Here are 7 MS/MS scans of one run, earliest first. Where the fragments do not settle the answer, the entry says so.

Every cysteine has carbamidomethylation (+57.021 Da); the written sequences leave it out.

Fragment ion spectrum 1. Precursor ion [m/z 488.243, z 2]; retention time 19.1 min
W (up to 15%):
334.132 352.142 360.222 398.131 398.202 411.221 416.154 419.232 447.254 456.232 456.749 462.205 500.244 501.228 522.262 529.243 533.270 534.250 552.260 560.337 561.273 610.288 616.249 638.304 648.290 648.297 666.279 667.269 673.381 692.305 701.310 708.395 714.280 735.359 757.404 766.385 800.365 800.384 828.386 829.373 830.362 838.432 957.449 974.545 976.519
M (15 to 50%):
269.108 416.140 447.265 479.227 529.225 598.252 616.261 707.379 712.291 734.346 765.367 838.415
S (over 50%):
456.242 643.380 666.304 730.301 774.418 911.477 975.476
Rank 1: HMM[Oxidation]ISNVK (confident)
Mods: oxidation on M3; Calculated mass: 974.4678 Da; Intensity explained: 66%; Order taken from the database: none
Explained peaks: 269.11 b2; 352.14 b3-CH4SO; 360.22 y3; 398.13 b3-H2O; 416.14 b3; 447.25 y4; 456.24 precursor-CH4SO(2+); 479.23 precursor-H2O(2+); 501.23 a4; 529.23 b4; 552.26 b5-CH4SO; 560.34 y5; 598.25 b5-H2O; 616.26 b5; 643.38 y6-CH4SO; 666.30 b6-CH4SO; 707.38 y6; 712.29 b6-H2O; 730.30 b6; 765.37 b7-CH4SO; 774.42 y7-CH4SO; 829.37 b7; 838.42 y7; 975.48 precursor

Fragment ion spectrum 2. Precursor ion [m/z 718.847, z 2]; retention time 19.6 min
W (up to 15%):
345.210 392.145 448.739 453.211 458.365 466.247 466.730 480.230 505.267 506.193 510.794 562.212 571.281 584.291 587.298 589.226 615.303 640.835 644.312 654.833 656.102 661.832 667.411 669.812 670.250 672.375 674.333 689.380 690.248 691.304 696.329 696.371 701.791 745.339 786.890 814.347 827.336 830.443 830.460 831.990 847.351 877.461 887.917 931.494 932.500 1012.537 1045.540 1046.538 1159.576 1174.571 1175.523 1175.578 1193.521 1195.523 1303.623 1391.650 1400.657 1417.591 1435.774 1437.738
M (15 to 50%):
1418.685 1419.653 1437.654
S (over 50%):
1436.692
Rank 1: DFENTYGHKTPK (probable)
Mods: none; Calculated mass: 1435.6732 Da; Intensity explained: 12%; Source protein: Serine hydroxymethyltransferase (glyA, A0A3M7TFI4); Order taken from the database: D1-F2, Y6-G7, H8-K9, P11-K12
Explained peaks: 345.21 y3; 392.15 b3; 466.25 y8(2+); 506.19 b4; 589.23 b5-H2O; 827.34 b7; 830.46 y7; 931.49 y8; 1045.54 y9; 1174.57 y10; 1175.52 b10-H2O; 1193.52 b10; 1303.62 y11-H2O

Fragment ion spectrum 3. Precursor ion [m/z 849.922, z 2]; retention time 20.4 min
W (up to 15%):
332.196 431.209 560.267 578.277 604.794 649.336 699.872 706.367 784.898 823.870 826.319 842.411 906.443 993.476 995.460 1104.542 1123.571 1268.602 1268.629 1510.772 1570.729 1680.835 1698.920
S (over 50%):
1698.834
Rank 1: MGNKFKSEQSVMGQK (probable)
Mods: none; Calculated mass: 1697.8229 Da; Intensity explained: 83%; Order taken from the database: M1-G2, N3-K4, E8-Q9, S10-M12, G13-K15
Explained peaks: 332.20 y3; 431.21 b4; 560.27 b5-H2O; 578.28 b5; 649.34 y6; 706.37 b6; 906.44 y8; 993.48 y9; 1104.54 y10-NH3; 1268.63 y11; 1510.77 y13; 1698.83 precursor

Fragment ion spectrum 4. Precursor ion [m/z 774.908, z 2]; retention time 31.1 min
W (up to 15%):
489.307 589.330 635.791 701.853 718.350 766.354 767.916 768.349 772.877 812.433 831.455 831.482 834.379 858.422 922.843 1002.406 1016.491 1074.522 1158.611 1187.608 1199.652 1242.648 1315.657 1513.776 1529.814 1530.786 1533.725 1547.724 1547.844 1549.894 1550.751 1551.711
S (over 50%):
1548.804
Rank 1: FLREGDELNLQSK (probable)
Mods: none; Calculated mass: 1547.7944 Da; Intensity explained: 65%; Order taken from the database: F1-D6, E7-L8
Explained peaks: 589.33 y5; 701.85 b12(2+); 718.35 b6; 831.46 y7; 1074.52 b9; 1187.61 b10; 1315.66 b11; 1548.80 precursor

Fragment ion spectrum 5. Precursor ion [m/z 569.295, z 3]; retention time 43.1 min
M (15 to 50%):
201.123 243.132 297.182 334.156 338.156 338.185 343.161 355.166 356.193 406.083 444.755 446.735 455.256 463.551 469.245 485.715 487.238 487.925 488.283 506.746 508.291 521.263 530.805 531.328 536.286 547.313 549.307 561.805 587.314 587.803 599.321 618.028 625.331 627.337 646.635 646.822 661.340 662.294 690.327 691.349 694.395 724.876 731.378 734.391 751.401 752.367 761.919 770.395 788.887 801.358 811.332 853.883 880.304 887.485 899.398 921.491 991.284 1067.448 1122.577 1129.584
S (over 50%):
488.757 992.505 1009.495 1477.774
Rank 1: DLQNILEEGYEVKR (probable)
Mods: none; Calculated mass: 1704.8683 Da; Intensity explained: 19%; Order taken from the database: D1-L2, Q3-I5, E11-R14
Explained peaks: 201.12 a2; 531.33 y4; 694.40 y5; 734.39 y6-NH3; 751.40 y6; 1009.50 y8; 1122.58 y9; 1477.77 y12

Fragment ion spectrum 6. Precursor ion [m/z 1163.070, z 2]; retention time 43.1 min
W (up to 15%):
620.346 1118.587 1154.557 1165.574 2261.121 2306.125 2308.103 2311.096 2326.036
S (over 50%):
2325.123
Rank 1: THNSEYFASAVGEVNVVNLM[Oxidation]K (possible)
Explained peaks: 620.35 y5; 1118.59 y10; 1154.56 precursor-NH3(2+); 2325.12 precursor

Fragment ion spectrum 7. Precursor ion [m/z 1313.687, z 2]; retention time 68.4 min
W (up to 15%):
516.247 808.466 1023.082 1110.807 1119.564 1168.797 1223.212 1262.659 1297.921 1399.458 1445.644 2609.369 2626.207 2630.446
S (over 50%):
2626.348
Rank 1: DAIDKTITDVVSHEFFHTVNPLK (possible)
Explained peaks: 808.47 y7; 2626.35 precursor

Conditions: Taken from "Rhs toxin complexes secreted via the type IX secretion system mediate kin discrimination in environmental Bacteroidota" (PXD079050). The biological source of the sample is Chryseobacterium nematophagum. Conditions of this sample: material: culture supernatant (secreted proteins); time: overnight culture; extract: TCA precipitation. Enzyme: trypsin. Measurements were performed with timsTOF HT as the instrument.